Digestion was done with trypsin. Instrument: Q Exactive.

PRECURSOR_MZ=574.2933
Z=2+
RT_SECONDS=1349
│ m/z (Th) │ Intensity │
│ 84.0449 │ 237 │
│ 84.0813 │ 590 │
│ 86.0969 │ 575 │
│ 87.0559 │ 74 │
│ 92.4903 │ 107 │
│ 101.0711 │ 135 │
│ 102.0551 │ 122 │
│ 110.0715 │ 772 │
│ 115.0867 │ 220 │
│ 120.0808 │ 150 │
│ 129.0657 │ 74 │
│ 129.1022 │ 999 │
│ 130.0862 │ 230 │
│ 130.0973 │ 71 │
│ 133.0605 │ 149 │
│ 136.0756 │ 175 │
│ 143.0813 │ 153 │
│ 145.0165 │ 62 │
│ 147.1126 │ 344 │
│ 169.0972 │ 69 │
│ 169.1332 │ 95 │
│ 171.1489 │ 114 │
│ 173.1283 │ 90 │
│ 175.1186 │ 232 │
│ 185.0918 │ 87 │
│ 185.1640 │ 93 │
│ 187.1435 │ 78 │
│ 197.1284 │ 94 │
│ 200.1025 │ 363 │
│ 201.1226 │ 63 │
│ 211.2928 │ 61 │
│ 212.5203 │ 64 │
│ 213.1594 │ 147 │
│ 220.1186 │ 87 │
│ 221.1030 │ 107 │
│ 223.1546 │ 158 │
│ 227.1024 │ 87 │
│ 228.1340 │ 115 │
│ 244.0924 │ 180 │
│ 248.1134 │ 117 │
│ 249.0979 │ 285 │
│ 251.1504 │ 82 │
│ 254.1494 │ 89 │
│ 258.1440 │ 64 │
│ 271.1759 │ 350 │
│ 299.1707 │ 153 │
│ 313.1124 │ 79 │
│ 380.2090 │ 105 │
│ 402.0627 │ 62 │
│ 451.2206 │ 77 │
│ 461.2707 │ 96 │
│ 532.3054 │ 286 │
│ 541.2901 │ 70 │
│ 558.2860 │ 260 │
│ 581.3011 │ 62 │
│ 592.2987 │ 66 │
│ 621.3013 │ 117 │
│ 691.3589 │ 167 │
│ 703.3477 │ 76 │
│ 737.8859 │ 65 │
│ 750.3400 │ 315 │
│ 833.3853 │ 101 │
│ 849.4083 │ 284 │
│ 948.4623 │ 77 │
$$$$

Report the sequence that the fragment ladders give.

The precursor sits at m/z 574.2933 with charge 2+, so the neutral mass is 1146.572 Da.

y series from the C-terminal end, starting value H2O + H+ (19.018):
y1 147.1126: +128.0948 = K
y? 461.2707: +314.1581 = a mass that would fit K + W
y? 621.3013: +160.0306 = C(+57.02)
y? 750.3400: +129.0387 = E
y? 849.4083: +99.0683 = V
Subtracting the last y ion from MH+: 298.17 = a gap of unknown composition

The b ions, taken from the N-terminus, build up from a proton (1.007):
b2 143.0813: +142.0740 = a gap consistent with A + A
b3 200.1025: +57.0212 = G
b4 299.1707: +99.0682 = V

These singly charged ions give only part of the sequence: [gap 142.0740]GVVEC(cam)[gap 314.1581]K.

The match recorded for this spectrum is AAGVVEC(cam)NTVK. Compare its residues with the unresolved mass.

142.0740 = AA (calculated 142.074)
314.1581 = NTV (calculated 314.159)
Whole peptide: calculated 1146.570 Da, measured 1146.572.

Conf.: near certain
Assigned peaks: 84.0449: imm(E-H2O); 84.0813: imm(K-NH3); 87.0559: imm(N); 102.0551: imm(E); 115.0867: a2; 129.1022: y1-H2O; 130.0862: y1-NH3; 143.0813: b2; 147.1126: y1; 200.1025: b3; 228.1340: int AGV; 271.1759: a4; 299.1707: b4; 461.2707: y4; 621.3013: y5; 750.3400: y6; 849.4083: y7